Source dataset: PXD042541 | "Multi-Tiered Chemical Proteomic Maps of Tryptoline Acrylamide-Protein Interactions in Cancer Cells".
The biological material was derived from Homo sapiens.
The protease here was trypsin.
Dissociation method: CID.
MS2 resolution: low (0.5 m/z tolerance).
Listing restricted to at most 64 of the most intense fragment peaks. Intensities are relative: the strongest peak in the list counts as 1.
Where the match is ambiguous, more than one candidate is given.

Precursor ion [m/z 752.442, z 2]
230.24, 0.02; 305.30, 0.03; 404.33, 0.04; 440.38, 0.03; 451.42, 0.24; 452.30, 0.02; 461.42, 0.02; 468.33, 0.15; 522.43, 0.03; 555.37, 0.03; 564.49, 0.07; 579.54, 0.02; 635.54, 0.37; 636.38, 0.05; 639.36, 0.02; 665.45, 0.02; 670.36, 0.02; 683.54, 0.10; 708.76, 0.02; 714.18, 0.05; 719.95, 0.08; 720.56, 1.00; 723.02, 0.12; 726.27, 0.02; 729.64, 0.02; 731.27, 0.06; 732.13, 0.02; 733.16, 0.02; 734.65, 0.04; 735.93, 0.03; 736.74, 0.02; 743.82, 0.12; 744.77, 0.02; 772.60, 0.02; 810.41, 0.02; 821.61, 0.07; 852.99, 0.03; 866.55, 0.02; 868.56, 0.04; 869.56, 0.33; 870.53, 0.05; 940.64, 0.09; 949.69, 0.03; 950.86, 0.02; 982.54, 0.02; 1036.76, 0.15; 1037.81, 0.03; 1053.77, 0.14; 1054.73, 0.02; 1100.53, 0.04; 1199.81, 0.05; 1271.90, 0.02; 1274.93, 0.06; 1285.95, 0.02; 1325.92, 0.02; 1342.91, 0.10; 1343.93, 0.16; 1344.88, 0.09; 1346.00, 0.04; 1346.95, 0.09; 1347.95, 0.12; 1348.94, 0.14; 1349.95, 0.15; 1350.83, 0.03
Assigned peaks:
- y1 +K(tmtpro), 451.42
- y2 +L, 564.49
- y3 +A, 635.54
- y5 +AD, 821.61
- y6 +Q, 949.69
- y7 +S, 1036.76
- b1 +(tmtpro)-Y, 468.33
- b2 +S, 555.37
- b3 +Q, 683.54
- b5 +AD, 869.56
- b6 +A, 940.64
- b7 +L, 1053.77
- b3-18, 665.45
- a1, 440.38
- parent-18(2+), 743.82
- y1 13C, 452.30
- y3 13C, 636.38
- b5 13C, 870.53
- y6 13C, 950.86
- y7 13C, 1037.81
- b7 13C, 1054.73
Candidate: (tmtpro)-YSQADALK(tmtpro) (99%)
Mods: a TMTpro tag on the N-terminus and a TMTpro tag on K8 | Theoretical neutral mass: 1502.8590 Da | Bonds covered: 6 of 7 | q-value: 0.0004 | Precursor neutral mass: 1502.869 Da | Order taken from the database: A4-D5